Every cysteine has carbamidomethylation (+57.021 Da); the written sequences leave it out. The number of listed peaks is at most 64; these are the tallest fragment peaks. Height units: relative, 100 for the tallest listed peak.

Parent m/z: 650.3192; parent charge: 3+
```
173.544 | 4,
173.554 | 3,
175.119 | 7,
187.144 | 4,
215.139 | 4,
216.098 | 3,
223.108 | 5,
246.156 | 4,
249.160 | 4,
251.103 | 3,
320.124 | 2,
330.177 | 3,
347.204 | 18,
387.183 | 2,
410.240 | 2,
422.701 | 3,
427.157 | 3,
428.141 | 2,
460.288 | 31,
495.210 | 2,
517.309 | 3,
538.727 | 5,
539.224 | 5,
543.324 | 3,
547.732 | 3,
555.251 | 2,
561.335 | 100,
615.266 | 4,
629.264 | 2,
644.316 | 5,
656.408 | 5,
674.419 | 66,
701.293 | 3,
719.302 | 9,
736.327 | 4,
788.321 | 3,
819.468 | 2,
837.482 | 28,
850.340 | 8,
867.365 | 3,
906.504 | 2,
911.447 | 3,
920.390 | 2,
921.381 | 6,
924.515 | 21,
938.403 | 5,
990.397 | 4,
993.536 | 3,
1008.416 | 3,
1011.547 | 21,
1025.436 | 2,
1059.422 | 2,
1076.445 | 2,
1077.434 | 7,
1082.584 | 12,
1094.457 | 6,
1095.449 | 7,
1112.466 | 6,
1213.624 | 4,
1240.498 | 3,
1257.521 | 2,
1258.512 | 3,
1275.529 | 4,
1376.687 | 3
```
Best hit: QSNN(deam)KYMASSYLTLTAR (50%); QSN(deam)NKYMASSYLTLTAR (45%)
Same sequence; the site is what is uncertain.
Peak annotations (first sequence):
- 175.12: y1
- 246.16: y2
- 347.20: y3
- 460.29: y4
- 561.34: y5
- 674.42: y6
- 837.48: y7
- 924.52: y8
- 1011.55: y9
- 1082.58: y10
- 1213.62: y11
- 1376.69: y12
- 216.10: b2
- 736.33: b6
- 867.37: b7
- 938.40: b8
- 1025.44: b9
- 1112.47: b10
- 1275.53: b11
- 330.18: y3-NH3
- 543.32: y5-H2O
- 656.41: y6-H2O
- 819.47: y7-H2O
- 410.24: y7-H2O²⁺
- 906.50: y8-H2O
- 993.54: y9-H2O
- 427.16: b4-H2O
- 428.14: b4-NH3
- 555.25: b5-H2O
- 719.30: b6-NH3
- 850.34: b7-NH3
- 920.39: b8-H2O
- 921.38: b8-NH3
- 1008.42: b9-NH3
- 1094.46: b10-H2O
- 1095.45: b10-NH3
- 547.73: b10-H2O²⁺
- 1257.52: b11-H2O
- 1258.51: b11-NH3
- 629.26: b11-H2O²⁺
- 644.32: prec-H2O³⁺
- 187.14: int. LT-CO
- 215.14: int. LT
- 223.11: int. SY-CO
- 251.10: int. SY

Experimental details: The sample was obtained from Mus musculus. Peptides were generated by digestion with trypsin. Fragment spectra were generated by HCD and measured on Orbitrap Fusion Lumos.